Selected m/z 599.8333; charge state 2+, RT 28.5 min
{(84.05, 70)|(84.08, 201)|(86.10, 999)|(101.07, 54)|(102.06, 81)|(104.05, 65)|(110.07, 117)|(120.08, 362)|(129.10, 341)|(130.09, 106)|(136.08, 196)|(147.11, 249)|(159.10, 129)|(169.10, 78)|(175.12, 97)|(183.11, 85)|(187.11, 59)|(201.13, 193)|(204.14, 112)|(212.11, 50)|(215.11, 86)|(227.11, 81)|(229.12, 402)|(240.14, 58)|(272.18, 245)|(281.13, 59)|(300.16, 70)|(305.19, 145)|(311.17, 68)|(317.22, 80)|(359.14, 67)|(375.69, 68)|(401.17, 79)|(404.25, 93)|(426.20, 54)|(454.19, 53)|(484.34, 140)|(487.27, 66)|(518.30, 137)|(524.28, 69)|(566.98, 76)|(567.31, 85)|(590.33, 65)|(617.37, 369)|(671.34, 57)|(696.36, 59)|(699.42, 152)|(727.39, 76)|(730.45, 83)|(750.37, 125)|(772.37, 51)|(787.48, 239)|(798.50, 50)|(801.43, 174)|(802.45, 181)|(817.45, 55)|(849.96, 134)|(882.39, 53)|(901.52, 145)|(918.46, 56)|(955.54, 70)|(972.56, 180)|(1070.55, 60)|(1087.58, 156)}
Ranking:
1) VDADVVLTNPR [moderate, 70%]
Measured neutral mass: 1197.652 Da
Peaks accounted for:
{(84.05, 70) unknown|(84.08, 201) unknown|(86.10, 999) imm L/I|(101.07, 54) unknown|(102.06, 81) unknown|(104.05, 65) unknown|(110.07, 117) unknown|(120.08, 362) unknown|(129.10, 341) unknown|(130.09, 106) unknown|(136.08, 196) unknown|(147.11, 249) unknown|(159.10, 129) unknown|(169.10, 78) unknown|(175.12, 97) y1|(183.11, 85) unknown|(187.11, 59) a2|(201.13, 193) unknown|(204.14, 112) unknown|(212.11, 50) unknown|(215.11, 86) b2|(227.11, 81) unknown|(229.12, 402) unknown|(240.14, 58) unknown|(272.18, 245) y2|(281.13, 59) unknown|(300.16, 70) unknown|(305.19, 145) unknown|(311.17, 68) unknown|(317.22, 80) unknown|(359.14, 67) unknown|(375.69, 68) unknown|(401.17, 79) b4|(404.25, 93) unknown|(426.20, 54) unknown|(454.19, 53) unknown|(484.34, 140) unknown|(487.27, 66) y4|(518.30, 137) unknown|(524.28, 69) unknown|(566.98, 76) unknown|(567.31, 85) unknown|(590.33, 65) unknown|(617.37, 369) unknown|(671.34, 57) unknown|(696.36, 59) unknown|(699.42, 152) y6|(727.39, 76) unknown|(730.45, 83) unknown|(750.37, 125) unknown|(772.37, 51) unknown|(787.48, 239) unknown|(798.50, 50) y7|(801.43, 174) unknown|(802.45, 181) unknown|(817.45, 55) unknown|(849.96, 134) unknown|(882.39, 53) unknown|(901.52, 145) unknown|(918.46, 56) unknown|(955.54, 70) unknown|(972.56, 180) unknown|(1070.55, 60) unknown|(1087.58, 156) unknown}

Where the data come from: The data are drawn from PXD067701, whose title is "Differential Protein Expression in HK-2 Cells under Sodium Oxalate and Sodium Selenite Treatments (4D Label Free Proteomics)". Species of origin: Homo sapiens. The sample: strain: HK-2; material: cells. Proteins were cut into peptides with trypsin. MS2 spectra: HCD, acquired on Q Exactive.